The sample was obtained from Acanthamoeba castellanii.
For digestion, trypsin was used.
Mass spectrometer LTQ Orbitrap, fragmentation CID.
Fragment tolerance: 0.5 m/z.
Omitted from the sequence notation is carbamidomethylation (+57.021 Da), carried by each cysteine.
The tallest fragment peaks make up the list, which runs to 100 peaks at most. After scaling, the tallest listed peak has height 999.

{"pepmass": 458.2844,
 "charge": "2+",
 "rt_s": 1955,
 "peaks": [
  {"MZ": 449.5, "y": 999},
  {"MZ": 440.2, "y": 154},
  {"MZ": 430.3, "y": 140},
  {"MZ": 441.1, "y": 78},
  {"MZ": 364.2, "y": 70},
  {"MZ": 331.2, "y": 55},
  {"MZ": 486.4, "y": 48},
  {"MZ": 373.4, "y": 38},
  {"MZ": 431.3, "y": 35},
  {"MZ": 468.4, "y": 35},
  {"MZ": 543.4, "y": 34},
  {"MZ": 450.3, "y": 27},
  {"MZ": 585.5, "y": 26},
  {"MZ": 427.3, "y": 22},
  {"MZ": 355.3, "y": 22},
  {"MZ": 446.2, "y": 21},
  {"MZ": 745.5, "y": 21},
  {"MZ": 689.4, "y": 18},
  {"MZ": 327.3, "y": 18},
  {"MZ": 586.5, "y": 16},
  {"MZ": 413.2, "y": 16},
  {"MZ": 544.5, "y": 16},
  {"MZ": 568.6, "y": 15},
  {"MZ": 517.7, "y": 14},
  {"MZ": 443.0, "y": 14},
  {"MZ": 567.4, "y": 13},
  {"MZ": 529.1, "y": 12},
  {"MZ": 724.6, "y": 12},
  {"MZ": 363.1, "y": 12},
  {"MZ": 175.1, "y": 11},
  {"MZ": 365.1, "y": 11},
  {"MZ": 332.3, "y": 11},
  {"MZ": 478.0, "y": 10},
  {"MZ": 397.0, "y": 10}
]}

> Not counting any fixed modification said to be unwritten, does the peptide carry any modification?
The answer is no.

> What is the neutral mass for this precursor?
Computed: 914.554 Da. Method: (m/z − 1.00728) × 2.

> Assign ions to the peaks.
331.2 (y3), 355.3 (b4-H2O), 430.3 (y4), 431.3 (y4 iso1), 449.5 (precursor-H2O 2+), 468.4 (b5-H2O), 486.4 (b5), 543.4 (y5), 544.5 (y5 iso1), 585.5 (b6), 745.5 (y7)

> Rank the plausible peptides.
LGTTIVGVR [firm, 99%]

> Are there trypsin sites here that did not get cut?
Zero missed sites.

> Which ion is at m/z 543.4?
Ion y5 is the peak at m/z 543.4: the last 5 residues (IVGVR), charge 1+.

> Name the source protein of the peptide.
Leucine-binding protein domain-containing protein (ACA1_279470, L8H749), residues 213 to 221.